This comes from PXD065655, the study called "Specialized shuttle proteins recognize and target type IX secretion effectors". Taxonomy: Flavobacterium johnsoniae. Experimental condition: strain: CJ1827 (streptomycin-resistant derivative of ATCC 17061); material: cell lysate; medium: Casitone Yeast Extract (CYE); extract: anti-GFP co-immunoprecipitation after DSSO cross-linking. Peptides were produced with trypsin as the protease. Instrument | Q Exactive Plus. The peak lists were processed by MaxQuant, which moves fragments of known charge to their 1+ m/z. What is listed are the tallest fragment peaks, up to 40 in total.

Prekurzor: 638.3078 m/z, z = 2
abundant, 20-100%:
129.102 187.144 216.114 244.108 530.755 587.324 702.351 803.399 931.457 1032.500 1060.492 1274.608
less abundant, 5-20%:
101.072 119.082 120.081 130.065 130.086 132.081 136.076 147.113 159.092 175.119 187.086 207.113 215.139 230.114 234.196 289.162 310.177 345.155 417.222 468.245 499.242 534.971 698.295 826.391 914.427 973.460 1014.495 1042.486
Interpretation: GWTQTDGLQNR (0.99)
Mods: none
Precursor error: +0.5 ppm
Intensity explained: 45%
Protein's organism: Flavobacterium johnsoniae
Precursor neutral mass: 1274.601 Da
Order not shown by the fragments: G1-W2, G7-L8
What each peak is:
101.072 immonium Q
159.092 immonium W
175.119 y1
216.114 a2
230.114 internal TQ
244.108 b2
289.162 y2
345.155 b3
417.222 y3
587.324 y5
702.351 y6
803.399 y7
914.427 y8-NH3
931.457 y8
1014.495 y9-H2O
1032.500 y9